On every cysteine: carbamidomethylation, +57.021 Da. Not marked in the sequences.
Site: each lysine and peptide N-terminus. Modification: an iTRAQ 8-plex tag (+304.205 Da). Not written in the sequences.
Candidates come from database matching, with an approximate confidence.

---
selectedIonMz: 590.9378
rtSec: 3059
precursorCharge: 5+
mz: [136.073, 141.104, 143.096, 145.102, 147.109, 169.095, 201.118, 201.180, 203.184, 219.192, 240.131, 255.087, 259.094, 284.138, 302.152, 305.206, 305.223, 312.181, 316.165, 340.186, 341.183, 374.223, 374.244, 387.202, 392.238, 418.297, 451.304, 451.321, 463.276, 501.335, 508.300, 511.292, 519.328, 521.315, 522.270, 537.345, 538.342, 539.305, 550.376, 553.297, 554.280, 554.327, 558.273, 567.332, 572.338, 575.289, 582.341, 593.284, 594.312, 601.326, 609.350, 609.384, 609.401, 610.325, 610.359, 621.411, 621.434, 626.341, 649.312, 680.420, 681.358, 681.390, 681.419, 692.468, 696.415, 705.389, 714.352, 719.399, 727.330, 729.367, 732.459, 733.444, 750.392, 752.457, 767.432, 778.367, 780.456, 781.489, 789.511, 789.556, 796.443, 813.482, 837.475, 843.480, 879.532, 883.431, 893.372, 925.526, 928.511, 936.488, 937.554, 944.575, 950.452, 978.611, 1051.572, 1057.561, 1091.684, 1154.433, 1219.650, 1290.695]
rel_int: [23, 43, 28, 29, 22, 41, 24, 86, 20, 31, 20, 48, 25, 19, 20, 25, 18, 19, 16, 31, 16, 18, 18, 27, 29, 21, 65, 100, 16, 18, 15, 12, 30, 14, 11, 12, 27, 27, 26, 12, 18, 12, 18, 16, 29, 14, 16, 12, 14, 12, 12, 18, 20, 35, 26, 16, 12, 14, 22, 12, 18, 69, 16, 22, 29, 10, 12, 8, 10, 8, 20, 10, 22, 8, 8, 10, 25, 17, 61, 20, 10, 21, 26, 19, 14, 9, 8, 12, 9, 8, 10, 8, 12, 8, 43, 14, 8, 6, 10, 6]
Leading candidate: SFAAVGVDPAVMGVGPAFAIPAAVK
Reliability: 0.99
Theoretical neutral mass: 2949.6611 Da
Matched intensity: 26%
Ions assigned:
451.32 → y(1)
681.39 → b(4)
789.51 → y(5)
1051.57 → b(8)
392.24 → b(1)
387.20 → int. PAFA
539.31 → b(2)
837.48 → b(6)
550.38 → y(2)
610.36 → b(3)
780.46 → b(5)
692.47 → y(4)
302.15 → int. AVM
316.17 → int. PAF
621.43 → y(3)
1219.65 → b(10)
752.46 → a(5)

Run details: Sample species: Arachis hypogaea. Sample details: run type: fraction series; material: shell; extract: high-pH reversed-phase peptide fraction; itraq channels: mixed treatment conditions. Enzymatic digestion was performed using trypsin. Note that the instrument was TripleTOF 5600.